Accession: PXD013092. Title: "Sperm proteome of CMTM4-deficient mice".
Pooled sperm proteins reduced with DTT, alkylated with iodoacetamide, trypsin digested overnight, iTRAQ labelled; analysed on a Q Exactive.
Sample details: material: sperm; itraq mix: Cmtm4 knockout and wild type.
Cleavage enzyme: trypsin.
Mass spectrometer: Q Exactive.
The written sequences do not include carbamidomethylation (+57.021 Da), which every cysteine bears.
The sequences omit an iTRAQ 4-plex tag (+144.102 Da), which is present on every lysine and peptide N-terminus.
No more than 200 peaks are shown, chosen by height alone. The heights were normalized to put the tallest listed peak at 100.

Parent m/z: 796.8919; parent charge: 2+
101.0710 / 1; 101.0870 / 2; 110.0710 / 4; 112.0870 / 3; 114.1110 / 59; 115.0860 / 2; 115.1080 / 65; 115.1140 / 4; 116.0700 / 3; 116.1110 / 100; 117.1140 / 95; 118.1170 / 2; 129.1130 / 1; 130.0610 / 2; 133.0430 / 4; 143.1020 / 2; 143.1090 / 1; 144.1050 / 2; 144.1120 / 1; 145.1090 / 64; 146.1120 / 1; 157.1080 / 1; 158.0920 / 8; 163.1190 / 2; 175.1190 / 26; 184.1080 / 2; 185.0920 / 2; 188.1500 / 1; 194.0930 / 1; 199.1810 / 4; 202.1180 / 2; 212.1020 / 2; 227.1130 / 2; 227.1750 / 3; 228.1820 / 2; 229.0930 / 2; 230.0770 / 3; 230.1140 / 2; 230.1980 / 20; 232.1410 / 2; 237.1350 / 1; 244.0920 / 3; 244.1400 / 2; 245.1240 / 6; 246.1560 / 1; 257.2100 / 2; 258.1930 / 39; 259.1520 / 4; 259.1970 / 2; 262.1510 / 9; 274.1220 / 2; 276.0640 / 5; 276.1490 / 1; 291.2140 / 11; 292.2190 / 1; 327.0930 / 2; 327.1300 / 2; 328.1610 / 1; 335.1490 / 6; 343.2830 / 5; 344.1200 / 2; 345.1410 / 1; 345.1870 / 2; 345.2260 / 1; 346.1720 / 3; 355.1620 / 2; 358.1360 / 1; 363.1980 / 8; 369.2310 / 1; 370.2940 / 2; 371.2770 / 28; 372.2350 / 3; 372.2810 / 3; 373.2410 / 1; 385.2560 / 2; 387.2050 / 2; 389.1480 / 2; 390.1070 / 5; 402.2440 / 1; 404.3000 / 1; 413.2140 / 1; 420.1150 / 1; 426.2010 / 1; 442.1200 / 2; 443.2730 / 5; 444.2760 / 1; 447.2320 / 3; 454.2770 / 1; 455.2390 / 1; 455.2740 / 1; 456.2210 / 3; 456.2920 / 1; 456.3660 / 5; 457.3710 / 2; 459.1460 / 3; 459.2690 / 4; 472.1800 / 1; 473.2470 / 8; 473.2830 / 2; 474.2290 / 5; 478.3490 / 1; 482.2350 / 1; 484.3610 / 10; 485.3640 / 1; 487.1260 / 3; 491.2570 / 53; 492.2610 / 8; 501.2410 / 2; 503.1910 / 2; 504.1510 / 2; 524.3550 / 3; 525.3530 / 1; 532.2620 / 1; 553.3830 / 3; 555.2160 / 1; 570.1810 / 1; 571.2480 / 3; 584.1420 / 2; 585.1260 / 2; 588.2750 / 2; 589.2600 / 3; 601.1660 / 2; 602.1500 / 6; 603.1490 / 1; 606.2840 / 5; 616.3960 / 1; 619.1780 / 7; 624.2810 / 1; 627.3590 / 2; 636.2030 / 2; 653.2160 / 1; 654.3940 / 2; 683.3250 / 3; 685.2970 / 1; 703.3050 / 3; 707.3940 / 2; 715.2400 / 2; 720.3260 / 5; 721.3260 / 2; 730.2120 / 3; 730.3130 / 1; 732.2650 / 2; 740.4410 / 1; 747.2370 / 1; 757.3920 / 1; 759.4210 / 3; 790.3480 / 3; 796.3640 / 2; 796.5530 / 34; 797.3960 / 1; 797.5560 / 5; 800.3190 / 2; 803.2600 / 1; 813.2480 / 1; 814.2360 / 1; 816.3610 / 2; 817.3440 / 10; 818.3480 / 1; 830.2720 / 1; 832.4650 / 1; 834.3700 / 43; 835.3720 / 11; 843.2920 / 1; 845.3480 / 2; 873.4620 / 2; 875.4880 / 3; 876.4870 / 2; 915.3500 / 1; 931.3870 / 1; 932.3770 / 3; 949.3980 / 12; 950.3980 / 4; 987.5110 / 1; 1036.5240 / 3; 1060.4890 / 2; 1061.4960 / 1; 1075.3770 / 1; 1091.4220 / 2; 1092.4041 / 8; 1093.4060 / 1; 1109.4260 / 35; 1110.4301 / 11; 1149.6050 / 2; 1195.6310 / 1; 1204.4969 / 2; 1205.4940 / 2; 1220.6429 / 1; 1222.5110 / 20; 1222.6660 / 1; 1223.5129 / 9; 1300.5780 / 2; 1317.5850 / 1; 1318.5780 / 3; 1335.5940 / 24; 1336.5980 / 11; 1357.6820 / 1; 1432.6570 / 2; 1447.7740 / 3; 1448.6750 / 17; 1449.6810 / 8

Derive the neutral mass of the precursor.
First m/z − 1.00728, then × 2: 1591.769 Da.

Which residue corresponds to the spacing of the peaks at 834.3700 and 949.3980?
They sit 115.0280 apart, and that matches aspartate (D) (residue mass 115.0269).

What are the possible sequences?
ILICDNNDQTSR
P(correct): 99%
Close rivals: none close

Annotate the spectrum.
101.0710 [immonium Q] | 112.0870 [immonium R-NH3] | 114.1110 [tag reporter] | 115.1080 [tag reporter] | 115.1140 [tag reporter] | 116.1110 [tag reporter] | 117.1140 [tag reporter] | 118.1170 [tag reporter M+1] | 129.1130 [immonium R] | 133.0430 [immonium C(cam)] | 145.1090 [cleaved tag] | 146.1120 [cleaved tag M+1] | 157.1080 [y1-H2O] | 158.0920 [y1-NH3] | 175.1190 [y1] | 199.1810 [int LI-CO] | 202.1180 [int QT-CO] | 212.1020 [int QT-H2O] | 227.1750 [int LI] | 229.0930 [int NN] | 230.0770 [int DN] | 230.1140 [int QT] | 230.1980 [a1] | 244.0920 [int DQ] | 244.1400 [y2-H2O] | 245.1240 [y2-NH3] | 258.1930 [b1] | 259.1970 [b1 M+1] | 262.1510 [y2] | 274.1220 [int IC] | 276.0640 [int CD] | 327.1300 [int DQT-H2O] | 343.2830 [a2] | 344.1200 [int DNN] | 345.1410 [int DQT] | 345.1870 [y3-H2O] | 346.1720 [y3-NH3] | 358.1360 [int NDQ] | 363.1980 [y3] | 371.2770 [b2] | 372.2810 [b2 M+1] | 387.2050 [int LIC] | 389.1480 [int ICD] | 390.1070 [int CDN] | 456.3660 [a3] | 457.3710 [a3 M+1] | 459.1460 [int DNND] | 472.1800 [int NNDQ] | 473.2470 [y4-H2O] | 474.2290 [y4-NH3] | 484.3610 [b3] | 485.3640 [b3 M+1] | 491.2570 [y4] | 492.2610 [y4 M+1] | 503.1910 [int ICDN] | 504.1510 [int CDNN] | 555.2160 [y9^2] | 588.2750 [y5-H2O] | 589.2600 [y5-NH3] | 606.2840 [y5] | 703.3050 [y6-NH3] | 720.3260 [y6] | 721.3260 [y6 M+1] | 759.4210 [b5] | 816.3610 [y7-H2O] | 817.3440 [y7-NH3] | 818.3480 [y7-NH3 M+1] | 834.3700 [y7] | 835.3720 [y7 M+1] | 873.4620 [b6] | 931.3870 [y8-H2O] | 932.3770 [y8-NH3] | 949.3980 [y8] | 950.3980 [y8 M+1] | 987.5110 [b7] | 1091.4220 [y9-H2O] | 1092.4041 [y9-NH3] | 1093.4060 [y9-NH3 M+1] | 1109.4260 [y9] | 1110.4301 [y9 M+1] | 1204.4969 [y10-H2O] | 1205.4940 [y10-H2O M+1] | 1222.5110 [y10] | 1223.5129 [y10 M+1] | 1317.5850 [y11-H2O] | 1318.5780 [y11-NH3] | 1335.5940 [y11] | 1336.5980 [y11 M+1]

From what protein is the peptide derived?
CUB and zona pellucida-like domain-containing protein 1 (Cuzd1, P70412), residues 500 to 511.

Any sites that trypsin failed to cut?
None were missed.

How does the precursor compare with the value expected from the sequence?
The expected m/z is 796.8946, making the error -3.4 ppm.

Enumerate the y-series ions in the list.
y1, y2, y3, y4, y5, y6, y7, y8, y9, y10 and y11.